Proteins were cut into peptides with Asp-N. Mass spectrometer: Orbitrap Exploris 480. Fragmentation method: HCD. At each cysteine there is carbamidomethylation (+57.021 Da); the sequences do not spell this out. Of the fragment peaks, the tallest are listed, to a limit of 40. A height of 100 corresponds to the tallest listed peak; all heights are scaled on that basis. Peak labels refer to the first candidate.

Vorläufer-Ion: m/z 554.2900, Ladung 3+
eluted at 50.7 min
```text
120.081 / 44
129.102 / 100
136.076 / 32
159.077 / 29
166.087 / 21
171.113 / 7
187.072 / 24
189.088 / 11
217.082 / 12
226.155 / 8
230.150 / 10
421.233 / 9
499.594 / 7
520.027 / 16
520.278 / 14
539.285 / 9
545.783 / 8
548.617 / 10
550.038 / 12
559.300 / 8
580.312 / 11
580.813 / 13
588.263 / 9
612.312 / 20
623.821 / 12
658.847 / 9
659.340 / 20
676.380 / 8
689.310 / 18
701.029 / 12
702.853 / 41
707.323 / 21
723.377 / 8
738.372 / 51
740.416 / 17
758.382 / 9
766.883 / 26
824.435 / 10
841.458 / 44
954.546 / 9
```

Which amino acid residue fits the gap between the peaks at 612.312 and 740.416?
Gap 128.104: lysine (K), residue mass 128.095.

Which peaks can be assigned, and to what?
| m/z | ion |
|---|---|
| 166.087 | y1 +F |
| 612.312 | y5 |
| 740.416 | y6 +K |
| 841.458 | y7 +T |
| 421.233 | y7^2 |
| 954.546 | y8 +I |
| 658.847 | y12^2 |
| 723.377 | y13^2 +E |
| 766.883 | y14^2 +S |
| 707.323 | b7 |
| 824.435 | y7-17 |
| 588.263 | b6-18 |
| 689.310 | b7-18 |
| 580.813 | b11-17^2 |
| 548.617 | p-17^3 |
| 189.088 | ST internal |
| 217.082 | SE internal |
| 230.150 | TK internal |
| 120.081 | immonium F |

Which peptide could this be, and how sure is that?
KSESSSTITKKFGNF (near certain)

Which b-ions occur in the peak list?
b7.

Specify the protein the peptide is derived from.
Talin-1 isoform X1 (LOC113499982, A0A7E5W6Y1), residues 3582 to 3596.

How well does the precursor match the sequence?
Referenced to the computed m/z of 554.2895, the error is +0.8 ppm.